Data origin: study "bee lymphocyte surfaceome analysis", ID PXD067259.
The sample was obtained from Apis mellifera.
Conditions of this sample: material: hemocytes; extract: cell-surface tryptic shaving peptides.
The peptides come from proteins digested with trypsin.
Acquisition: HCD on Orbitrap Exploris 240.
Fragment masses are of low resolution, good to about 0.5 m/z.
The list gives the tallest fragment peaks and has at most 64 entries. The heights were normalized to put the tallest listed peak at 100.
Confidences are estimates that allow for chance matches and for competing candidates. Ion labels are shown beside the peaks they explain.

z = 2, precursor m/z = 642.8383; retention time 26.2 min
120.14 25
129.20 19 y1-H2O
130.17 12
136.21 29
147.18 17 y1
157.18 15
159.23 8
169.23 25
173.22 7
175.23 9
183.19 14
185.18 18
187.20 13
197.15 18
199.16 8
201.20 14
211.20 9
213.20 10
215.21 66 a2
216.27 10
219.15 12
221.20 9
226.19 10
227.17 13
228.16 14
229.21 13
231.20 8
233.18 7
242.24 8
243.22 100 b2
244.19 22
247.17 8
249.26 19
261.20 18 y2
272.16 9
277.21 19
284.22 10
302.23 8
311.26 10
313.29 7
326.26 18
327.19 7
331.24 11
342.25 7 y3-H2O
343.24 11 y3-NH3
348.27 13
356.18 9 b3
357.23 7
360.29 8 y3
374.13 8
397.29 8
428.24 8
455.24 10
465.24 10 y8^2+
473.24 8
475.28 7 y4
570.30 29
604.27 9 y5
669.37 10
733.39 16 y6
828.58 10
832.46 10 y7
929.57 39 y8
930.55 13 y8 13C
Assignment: IEIPVEEDVNK, probability 99%
Formula: C56H93N13O21 | Monoisotopic mass: 1283.6609 Da | Intensity explained: 38% | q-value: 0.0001 | Protein's organism: Apis mellifera | Observed mass: 1283.662 Da